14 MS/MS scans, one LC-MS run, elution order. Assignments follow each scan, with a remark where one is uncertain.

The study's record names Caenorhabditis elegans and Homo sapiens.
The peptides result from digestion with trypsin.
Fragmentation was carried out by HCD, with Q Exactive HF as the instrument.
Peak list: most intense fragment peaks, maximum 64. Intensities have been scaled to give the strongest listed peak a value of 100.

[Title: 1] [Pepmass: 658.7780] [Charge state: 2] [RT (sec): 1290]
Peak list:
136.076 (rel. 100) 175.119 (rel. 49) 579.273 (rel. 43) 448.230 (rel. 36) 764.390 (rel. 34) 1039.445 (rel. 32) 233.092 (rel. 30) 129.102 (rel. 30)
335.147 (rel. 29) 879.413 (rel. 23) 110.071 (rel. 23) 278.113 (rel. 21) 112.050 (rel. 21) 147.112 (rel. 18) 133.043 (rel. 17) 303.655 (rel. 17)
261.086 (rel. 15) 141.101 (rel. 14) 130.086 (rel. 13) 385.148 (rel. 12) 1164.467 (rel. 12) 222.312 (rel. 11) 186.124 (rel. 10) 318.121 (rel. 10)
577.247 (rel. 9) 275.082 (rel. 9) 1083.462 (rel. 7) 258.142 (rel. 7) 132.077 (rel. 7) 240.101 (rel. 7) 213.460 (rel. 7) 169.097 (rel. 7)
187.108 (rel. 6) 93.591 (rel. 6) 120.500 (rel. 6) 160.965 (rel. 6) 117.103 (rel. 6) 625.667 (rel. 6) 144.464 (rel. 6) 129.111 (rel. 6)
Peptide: YNC[+57.0215]DK[+57.0215]MIC[+57.0215]R [75%]; none of these [25%]
What each peak is: y_1 at 175.12; y_2 at 335.15; y_3 at 448.23; y_4 at 579.27; y_5 at 764.39; y_6 at 879.41; y_7 at 1039.45; y_8^2 at 577.25; b_2 at 278.11; y_2-NH3 at 318.12; b_2-NH3 at 261.09; internal NC[+57.0215] at 275.08; immonium C(cam) at 133.04; immonium Y at 136.08

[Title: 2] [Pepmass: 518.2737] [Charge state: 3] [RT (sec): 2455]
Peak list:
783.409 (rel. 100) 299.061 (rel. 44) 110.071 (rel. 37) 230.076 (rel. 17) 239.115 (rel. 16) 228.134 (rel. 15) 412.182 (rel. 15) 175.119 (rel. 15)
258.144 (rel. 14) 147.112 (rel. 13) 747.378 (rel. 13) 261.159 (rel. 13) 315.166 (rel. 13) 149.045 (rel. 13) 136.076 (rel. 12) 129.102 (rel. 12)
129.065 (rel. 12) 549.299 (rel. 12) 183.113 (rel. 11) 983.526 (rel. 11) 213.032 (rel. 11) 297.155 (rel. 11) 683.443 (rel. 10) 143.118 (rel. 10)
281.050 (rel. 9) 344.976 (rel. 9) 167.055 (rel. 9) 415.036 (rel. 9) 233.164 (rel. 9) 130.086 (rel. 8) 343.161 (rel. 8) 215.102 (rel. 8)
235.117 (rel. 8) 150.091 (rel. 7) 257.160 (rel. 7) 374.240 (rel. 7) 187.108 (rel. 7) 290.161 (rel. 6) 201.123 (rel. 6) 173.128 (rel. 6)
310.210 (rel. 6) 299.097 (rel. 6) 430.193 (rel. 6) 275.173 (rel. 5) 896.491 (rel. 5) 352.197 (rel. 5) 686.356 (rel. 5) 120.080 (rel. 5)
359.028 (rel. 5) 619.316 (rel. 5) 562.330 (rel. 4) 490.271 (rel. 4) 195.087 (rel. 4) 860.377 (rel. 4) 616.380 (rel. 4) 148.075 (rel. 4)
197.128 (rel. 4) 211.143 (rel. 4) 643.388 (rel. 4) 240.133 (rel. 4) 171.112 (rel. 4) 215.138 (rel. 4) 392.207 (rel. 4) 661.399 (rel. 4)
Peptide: GAVDGGLSIPHSTK[+58.0055]R [70%]; none of these [30%]
What each peak is: y_1 at 175.12; y_4 at 549.30; y_5 at 686.36; y_6 at 783.41; y_6^2 at 392.21; y_7 at 896.49; y_8 at 983.53; b_2 at 129.07; b_3 at 228.13; b_4 at 343.16; a_4 at 315.17; internal DGG at 230.08; internal GLS-H2O at 240.13; internal GLS at 258.14; immonium H at 110.07

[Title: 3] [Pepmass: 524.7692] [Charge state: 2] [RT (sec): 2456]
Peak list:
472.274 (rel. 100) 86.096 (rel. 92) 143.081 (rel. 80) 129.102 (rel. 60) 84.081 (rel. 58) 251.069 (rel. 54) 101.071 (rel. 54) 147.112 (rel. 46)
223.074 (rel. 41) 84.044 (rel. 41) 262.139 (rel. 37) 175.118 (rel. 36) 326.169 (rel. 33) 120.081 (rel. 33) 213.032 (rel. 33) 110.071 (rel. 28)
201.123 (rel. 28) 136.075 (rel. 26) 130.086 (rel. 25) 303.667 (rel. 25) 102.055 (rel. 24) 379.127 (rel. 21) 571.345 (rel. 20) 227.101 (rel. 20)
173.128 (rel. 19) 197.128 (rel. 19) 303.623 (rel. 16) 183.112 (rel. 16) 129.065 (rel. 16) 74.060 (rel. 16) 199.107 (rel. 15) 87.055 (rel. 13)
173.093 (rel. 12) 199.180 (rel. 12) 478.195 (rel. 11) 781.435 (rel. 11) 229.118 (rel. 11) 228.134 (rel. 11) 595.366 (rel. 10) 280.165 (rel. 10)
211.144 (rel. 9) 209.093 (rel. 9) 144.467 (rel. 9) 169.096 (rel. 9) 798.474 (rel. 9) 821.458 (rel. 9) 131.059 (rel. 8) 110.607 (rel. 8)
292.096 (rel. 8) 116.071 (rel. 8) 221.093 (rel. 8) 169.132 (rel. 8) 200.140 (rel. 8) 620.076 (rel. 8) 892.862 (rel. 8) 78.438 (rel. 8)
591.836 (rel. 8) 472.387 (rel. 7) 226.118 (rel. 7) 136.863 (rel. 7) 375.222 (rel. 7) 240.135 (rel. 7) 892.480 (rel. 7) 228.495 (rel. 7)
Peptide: SM[+31.9898]QVVPLDK [85%]; none of these [15%]
What each peak is: y_1 at 147.11; y_2 at 262.14; y_3 at 375.22; y_4 at 472.27; y_5 at 571.35; y_7 at 798.47; b_2 at 251.07; b_3 at 379.13; b_4 at 478.20; y_1-H2O at 129.10; y_1-NH3 at 130.09; y_7-NH3 at 781.44; a_2 at 223.07; internal PLD at 326.17; immonium Q-NH3 at 84.04; immonium K-NH3 at 84.08; immonium L/I at 86.10; immonium Q at 101.07

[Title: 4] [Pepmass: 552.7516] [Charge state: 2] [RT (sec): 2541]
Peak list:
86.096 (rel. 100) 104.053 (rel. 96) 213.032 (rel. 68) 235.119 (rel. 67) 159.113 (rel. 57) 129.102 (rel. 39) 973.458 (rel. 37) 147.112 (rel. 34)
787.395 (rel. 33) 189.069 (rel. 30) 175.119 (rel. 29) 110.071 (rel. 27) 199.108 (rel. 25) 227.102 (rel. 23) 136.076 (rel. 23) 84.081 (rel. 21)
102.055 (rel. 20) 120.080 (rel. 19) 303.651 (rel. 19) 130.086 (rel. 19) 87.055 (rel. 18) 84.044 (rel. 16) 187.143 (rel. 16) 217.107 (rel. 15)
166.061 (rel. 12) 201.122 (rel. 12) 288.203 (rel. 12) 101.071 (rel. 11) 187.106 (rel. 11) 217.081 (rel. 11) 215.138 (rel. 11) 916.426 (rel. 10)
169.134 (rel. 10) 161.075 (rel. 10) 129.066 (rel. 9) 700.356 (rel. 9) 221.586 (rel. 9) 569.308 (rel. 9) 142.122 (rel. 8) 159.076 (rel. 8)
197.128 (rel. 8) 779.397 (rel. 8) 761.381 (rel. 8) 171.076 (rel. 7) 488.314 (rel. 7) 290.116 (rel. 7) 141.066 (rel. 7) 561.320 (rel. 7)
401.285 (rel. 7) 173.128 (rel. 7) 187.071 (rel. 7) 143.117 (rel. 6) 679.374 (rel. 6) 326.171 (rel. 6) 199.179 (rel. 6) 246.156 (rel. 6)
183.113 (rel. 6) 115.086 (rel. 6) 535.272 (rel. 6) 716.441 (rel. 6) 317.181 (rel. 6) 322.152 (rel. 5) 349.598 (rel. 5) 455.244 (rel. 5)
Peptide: MGESD[-18.0106]DSILR [45%]; MGESDD[-18.0106]SILR [45%]; none of these [10%]
What each peak is under the best match: y_1 at 175.12; y_2 at 288.20; y_3 at 401.29; y_4 at 488.31; y_6 at 700.36; y_7 at 787.40; y_8 at 916.43; y_9 at 973.46; b_2 at 189.07; a_2 at 161.08; a_3 at 290.12; immonium E-H2O at 84.04; immonium L/I at 86.10; immonium E at 102.06; immonium M at 104.05

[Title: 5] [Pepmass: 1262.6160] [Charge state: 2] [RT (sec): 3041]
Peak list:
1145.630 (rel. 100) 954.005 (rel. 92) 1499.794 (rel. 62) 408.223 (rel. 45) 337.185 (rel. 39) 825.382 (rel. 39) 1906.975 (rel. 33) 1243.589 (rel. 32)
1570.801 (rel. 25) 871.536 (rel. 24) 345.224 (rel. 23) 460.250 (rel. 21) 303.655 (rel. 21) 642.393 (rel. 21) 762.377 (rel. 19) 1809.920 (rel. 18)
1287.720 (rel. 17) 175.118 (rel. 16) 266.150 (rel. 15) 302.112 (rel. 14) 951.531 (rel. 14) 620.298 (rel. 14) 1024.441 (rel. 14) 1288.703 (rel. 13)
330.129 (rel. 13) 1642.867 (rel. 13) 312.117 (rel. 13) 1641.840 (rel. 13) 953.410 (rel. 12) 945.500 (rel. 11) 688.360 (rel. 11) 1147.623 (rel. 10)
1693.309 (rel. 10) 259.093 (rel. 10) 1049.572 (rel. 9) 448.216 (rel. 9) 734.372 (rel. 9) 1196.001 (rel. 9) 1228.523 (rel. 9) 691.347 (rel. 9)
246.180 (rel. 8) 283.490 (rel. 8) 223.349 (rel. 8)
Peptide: EEAASEPPAAAPDAAPPPPDRPIEK isolated at M+1 [90%]
What each peak is: y_5 at 642.39; y_8 at 951.53; y_10 at 1145.63; y_12 at 1287.72; y_14 at 1499.79; y_15 at 1570.80; y_16 at 1641.84; y_18 at 1809.92; y_19 at 1906.98; y_19^2 at 954.01; b_2 at 259.09; b_3 at 330.13; b_10 at 953.41; b_11 at 1024.44; y_19-NH3^2 at 945.50; b_3-H2O at 312.12; internal PPA at 266.15; internal PPAA at 337.19; internal PPAAA at 408.22

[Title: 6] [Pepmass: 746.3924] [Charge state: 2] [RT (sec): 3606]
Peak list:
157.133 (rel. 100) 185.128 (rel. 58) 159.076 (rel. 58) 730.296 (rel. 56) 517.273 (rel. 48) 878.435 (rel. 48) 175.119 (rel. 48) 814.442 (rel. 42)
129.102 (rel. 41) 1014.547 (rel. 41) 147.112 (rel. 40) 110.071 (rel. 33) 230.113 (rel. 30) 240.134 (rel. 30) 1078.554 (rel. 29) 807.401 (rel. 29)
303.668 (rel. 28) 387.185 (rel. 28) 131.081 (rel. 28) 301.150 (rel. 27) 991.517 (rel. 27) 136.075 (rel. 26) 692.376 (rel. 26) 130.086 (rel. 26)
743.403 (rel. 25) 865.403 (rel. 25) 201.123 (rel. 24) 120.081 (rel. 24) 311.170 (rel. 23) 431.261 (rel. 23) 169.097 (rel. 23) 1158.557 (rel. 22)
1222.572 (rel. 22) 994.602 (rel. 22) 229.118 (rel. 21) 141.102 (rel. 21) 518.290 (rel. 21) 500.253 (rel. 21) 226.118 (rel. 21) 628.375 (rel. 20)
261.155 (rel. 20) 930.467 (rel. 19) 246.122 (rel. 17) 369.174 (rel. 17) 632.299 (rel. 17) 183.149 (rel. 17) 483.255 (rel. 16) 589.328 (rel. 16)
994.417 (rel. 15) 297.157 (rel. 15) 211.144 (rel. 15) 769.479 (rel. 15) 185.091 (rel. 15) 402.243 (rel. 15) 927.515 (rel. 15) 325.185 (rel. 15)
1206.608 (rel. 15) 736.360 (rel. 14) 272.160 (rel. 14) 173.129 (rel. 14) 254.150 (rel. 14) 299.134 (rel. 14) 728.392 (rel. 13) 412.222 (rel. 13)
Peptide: AITGASLADIM[+15.9949]AK[+58.0055]R [70%]; none of these [30%]
What each peak is: y_1 at 175.12; y_5 at 692.38; y_6 at 807.40; y_7 at 878.44; y_8 at 991.52; y_9 at 1078.55; y_11 at 1206.61; b_2 at 185.13; y_5-CH4SO at 628.38; y_6-CH4SO at 743.40; y_7-CH4SO at 814.44; b_4-H2O at 325.19; b_6-H2O at 483.26; a_2 at 157.13; internal TGA at 230.11; internal ITG-H2O at 254.15; internal ITG at 272.16; internal SLAD at 387.19

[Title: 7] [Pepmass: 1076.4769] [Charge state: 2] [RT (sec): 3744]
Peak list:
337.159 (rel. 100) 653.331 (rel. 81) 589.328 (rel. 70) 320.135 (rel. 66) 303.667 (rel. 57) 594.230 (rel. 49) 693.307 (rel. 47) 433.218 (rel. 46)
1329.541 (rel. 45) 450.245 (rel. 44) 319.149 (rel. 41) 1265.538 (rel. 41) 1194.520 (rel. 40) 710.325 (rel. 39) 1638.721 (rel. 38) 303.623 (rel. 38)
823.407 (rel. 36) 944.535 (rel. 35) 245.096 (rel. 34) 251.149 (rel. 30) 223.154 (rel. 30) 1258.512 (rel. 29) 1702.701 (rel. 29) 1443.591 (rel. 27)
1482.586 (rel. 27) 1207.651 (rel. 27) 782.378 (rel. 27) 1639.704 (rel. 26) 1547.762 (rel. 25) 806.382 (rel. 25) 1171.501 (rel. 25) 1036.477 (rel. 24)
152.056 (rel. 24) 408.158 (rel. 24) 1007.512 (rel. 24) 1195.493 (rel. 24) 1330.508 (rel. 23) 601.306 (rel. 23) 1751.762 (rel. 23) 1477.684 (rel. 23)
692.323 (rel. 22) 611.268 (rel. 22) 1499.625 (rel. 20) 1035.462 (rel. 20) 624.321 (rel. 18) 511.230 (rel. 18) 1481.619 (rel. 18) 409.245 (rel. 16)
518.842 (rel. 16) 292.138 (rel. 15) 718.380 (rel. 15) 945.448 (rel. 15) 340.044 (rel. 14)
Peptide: unassigned

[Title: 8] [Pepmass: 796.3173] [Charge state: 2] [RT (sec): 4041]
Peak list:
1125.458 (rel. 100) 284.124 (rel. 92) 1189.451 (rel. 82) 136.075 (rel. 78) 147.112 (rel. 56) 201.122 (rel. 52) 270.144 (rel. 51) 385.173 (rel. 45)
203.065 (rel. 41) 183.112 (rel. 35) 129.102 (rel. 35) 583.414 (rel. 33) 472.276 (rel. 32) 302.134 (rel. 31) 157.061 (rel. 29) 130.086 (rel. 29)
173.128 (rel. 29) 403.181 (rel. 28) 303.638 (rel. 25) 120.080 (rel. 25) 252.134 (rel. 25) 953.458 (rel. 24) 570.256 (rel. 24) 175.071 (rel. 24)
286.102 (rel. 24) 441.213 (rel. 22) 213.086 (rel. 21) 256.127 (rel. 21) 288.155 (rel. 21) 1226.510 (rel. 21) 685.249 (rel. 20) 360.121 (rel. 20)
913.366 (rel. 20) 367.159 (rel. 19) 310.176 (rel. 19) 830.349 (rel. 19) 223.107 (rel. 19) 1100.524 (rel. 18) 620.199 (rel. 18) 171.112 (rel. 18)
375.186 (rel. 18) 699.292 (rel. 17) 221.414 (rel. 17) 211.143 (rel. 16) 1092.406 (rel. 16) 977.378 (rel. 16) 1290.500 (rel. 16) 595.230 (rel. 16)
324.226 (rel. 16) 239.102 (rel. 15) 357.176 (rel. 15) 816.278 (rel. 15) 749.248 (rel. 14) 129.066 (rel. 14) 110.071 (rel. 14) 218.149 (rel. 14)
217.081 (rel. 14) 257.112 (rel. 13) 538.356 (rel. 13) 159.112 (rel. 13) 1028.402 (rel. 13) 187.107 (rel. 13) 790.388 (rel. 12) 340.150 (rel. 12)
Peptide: N[+0.9840]SVTPDM[+15.9949]MEEMYK [80%]; N[+0.9840]SVTPDMM[+15.9949]EEMYK [15%]
What each peak is under the best match: y_1 at 147.11; y_2 at 310.18; y_3 at 441.21; y_4 at 570.26; y_5 at 699.29; y_6 at 830.35; y_7 at 977.38; y_8 at 1092.41; y_9 at 1189.45; y_9^2 at 595.23; y_10 at 1290.50; b_2 at 203.07; b_3 at 302.13; b_4 at 403.18; y_1-H2O at 129.10; y_1-NH3 at 130.09; y_8-CH4SO at 1028.40; y_9-CH4SO at 1125.46; y_10-CH4SO at 1226.51; b_3-H2O at 284.12; b_4-H2O at 385.17; a_2 at 175.07; a_4 at 375.19; internal SVT-H2O at 270.14; internal SVT at 288.16; internal PDM[+15.9949] at 360.12; internal PDM[+15.9949]ME at 620.20; internal PDM[+15.9949]MEE at 749.25; immonium Y at 136.08

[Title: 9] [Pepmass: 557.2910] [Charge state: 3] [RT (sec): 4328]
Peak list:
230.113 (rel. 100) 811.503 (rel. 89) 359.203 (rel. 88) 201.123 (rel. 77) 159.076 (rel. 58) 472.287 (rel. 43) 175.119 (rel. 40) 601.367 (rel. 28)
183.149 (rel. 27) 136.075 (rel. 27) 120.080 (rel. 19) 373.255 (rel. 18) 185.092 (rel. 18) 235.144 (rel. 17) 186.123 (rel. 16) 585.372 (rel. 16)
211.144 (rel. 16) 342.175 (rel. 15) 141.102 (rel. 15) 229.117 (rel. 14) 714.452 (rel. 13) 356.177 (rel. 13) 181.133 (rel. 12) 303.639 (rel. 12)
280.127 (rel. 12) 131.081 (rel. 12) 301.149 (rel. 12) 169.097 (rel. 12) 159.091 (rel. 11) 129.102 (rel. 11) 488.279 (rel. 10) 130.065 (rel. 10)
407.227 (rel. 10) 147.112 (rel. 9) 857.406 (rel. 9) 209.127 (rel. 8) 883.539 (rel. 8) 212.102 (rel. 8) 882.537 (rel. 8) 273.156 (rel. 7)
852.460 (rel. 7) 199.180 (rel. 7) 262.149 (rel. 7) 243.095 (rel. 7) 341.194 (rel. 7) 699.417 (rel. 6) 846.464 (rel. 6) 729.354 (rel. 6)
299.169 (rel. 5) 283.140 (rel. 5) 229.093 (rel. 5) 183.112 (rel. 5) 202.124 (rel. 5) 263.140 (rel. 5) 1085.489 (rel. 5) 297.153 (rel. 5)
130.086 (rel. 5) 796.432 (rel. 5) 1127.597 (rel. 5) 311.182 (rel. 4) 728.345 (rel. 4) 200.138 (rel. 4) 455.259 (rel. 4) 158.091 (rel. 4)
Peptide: DLEK[+57.0215]WQNNLLPSR [70%]; none of these [30%]
What each peak is: y_1 at 175.12; y_2 at 262.15; y_3 at 359.20; y_4 at 472.29; y_5 at 585.37; y_6 at 699.42; y_7^2 at 407.23; y_9 at 1127.60; b_2 at 229.12; b_5 at 729.35; b_6 at 857.41; b_8 at 1085.49; y_1-NH3 at 158.09; y_3-H2O at 341.19; y_3-NH3 at 342.18; y_4-NH3 at 455.26; y_7-NH3 at 796.43; b_4-H2O^2 at 263.14; b_5-H2O^2 at 356.18; a_2 at 201.12; immonium W at 159.09; a_2+i at 202.12

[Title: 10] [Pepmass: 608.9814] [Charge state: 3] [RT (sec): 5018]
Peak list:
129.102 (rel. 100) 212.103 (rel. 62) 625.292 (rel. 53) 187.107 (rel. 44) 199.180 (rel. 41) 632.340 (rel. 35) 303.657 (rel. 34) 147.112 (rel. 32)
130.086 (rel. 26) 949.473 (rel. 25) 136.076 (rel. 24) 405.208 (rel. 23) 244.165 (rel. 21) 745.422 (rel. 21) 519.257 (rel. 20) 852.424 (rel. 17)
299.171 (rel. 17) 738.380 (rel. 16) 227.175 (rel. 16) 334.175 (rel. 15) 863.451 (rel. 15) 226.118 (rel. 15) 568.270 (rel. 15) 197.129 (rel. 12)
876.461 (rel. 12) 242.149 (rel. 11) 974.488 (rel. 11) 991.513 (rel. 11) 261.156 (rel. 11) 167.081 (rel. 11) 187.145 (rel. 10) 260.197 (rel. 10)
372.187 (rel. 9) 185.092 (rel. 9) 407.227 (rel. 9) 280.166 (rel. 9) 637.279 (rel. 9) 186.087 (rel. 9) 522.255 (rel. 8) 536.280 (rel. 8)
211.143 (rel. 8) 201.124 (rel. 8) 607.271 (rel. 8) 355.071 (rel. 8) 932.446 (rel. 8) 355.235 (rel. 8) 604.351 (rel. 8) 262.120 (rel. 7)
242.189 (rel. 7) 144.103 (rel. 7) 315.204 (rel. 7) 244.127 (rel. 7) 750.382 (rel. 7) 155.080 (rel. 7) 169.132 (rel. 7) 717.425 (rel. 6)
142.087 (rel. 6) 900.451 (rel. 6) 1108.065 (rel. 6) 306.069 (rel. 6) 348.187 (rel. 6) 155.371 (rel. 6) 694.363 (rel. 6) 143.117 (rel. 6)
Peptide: FK[+58.0055]GQILMPNIGYGSNK [75%]; none of these [25%]
What each peak is: y_1 at 147.11; y_2 at 261.16; y_3 at 348.19; y_4 at 405.21; y_5 at 568.27; y_6 at 625.29; y_7 at 738.38; y_8 at 852.42; y_9 at 949.47; b_2 at 334.18; b_4 at 519.26; b_5 at 632.34; b_6 at 745.42; b_7 at 876.46; y_1-H2O at 129.10; y_1-NH3 at 130.09; y_2-NH3 at 244.13; y_9-NH3 at 932.45; a_6 at 717.43; internal GQI at 299.17; internal QIL at 355.24; internal K[+58.0055]GQ at 372.19; immonium Y at 136.08

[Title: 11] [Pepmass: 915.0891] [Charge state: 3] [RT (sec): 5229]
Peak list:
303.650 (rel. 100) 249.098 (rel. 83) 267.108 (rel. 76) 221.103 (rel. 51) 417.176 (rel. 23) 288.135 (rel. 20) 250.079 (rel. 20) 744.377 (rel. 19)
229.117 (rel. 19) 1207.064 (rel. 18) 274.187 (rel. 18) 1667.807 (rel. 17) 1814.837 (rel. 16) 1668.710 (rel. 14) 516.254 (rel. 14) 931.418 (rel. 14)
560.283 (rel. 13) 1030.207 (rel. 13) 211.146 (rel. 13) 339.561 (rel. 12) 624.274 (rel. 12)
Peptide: DLSSGGPSSSSDVASELDNSDAM[+15.9949]QLVR isolated at M+3 [55%]; none of these [45%]
What each peak is: y_2 at 274.19; b_2 at 229.12; y_9-H2O^2 at 516.25

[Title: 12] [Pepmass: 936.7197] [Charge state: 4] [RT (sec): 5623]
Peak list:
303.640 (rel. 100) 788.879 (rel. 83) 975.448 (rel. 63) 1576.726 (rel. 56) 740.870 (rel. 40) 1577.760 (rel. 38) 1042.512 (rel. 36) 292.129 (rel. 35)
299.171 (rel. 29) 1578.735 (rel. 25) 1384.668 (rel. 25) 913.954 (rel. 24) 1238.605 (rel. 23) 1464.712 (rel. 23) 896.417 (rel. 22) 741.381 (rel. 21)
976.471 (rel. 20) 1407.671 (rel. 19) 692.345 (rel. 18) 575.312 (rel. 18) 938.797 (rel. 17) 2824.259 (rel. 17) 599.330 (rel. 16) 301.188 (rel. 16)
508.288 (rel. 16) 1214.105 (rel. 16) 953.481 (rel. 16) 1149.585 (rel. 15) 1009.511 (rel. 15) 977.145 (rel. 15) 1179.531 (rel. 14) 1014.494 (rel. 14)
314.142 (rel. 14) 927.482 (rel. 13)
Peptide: LIYQGQLLGDDTQ[+0.9840]TLGSLHLPPNC[+57.0215]VLHC[+57.0215]HVSTR [60%]; LIYQGQLLGDDTQTLGSLHLPPNC[+57.0215]VLHC[+57.0215]HVSTR isolated at M+1 [15%]; LIYQGQ[+0.9840]LLGDDTQTLGSLHLPPNC[+57.0215]VLHC[+57.0215]HVSTR [5%]; none of these [20%]
What each peak is under the best match: y_5 at 599.33; y_7 at 896.42; y_8 at 1009.51; y_13 at 1576.73; y_13^2 at 788.88; y_15^2 at 913.95; y_18^2 at 1042.51; y_20^2 at 1149.59; y_21^2 at 1214.11; y_26^2 at 1464.71; y_27^3 at 1014.49; b_5 at 575.31; internal GQL at 299.17

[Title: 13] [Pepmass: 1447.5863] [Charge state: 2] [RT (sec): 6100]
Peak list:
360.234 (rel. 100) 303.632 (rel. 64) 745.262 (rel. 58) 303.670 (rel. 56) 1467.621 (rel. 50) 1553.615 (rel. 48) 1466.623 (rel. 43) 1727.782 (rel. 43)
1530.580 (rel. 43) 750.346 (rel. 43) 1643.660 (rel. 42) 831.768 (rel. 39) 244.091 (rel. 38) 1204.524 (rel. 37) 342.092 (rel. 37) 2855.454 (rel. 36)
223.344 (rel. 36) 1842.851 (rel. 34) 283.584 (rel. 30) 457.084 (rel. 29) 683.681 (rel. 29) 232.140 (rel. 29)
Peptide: DQDEQEELDFLFDEEMEQM[+15.9949]DGRK isolated at M+2 [30%]; DQDEQEELDFLFDEEM[+15.9949]EQMDGRK isolated at M+2 [20%]; DQDEQEELDFLFDEEMEQ[+0.9840]M[+15.9949]DGRK isolated at M+1 [10%]; none of these [40%]
What each peak is under the best match: y_3 at 360.23; y_6 at 750.35; b_2 at 244.09; b_6 at 745.26; y_10-CH4SO at 1204.52; y_12-CH4SO at 1466.62; b_3-NH3 at 342.09; y_12-CH4SO+i at 1467.62

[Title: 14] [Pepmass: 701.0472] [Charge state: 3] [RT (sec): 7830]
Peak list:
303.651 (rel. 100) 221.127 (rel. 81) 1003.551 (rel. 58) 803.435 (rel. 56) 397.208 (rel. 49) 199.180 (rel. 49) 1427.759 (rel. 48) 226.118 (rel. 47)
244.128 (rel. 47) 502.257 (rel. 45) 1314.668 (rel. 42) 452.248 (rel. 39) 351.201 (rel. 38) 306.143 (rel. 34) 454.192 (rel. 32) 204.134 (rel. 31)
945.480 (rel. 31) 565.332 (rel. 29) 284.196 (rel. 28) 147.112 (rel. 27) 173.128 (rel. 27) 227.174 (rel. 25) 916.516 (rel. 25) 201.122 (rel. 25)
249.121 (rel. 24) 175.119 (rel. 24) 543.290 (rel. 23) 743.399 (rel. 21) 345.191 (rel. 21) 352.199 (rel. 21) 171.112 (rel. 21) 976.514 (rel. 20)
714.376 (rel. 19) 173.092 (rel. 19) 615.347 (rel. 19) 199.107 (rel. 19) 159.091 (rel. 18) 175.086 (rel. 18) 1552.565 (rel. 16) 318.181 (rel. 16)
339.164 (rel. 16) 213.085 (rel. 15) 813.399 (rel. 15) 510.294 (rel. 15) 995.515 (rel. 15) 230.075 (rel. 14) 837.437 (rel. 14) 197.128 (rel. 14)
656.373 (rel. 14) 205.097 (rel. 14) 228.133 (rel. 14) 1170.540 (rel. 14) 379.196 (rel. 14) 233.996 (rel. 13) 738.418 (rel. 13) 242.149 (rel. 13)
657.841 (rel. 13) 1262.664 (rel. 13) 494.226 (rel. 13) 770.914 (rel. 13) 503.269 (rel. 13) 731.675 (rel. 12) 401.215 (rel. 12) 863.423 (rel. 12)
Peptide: AATFGLILD[-18.0106]DVSLTHLTFGK [45%]; AATFGLILDD[-18.0106]VSLTHLTFGK [40%]
What each peak is under the best match: y_1 at 147.11; y_2 at 204.13; y_3 at 351.20; y_4 at 452.25; y_5 at 565.33; y_7 at 803.44; y_8 at 916.52; y_9 at 1003.55; y_12 at 1314.67; y_12^2 at 657.84; y_13 at 1427.76; y_13^2 at 714.38; y_14^2 at 770.91; b_3 at 244.13; b_3-H2O at 226.12; b_6-H2O at 543.29; b_7-H2O at 656.37; internal GLI at 284.20; internal TFG at 306.14; internal FGL at 318.18; internal LTH at 352.20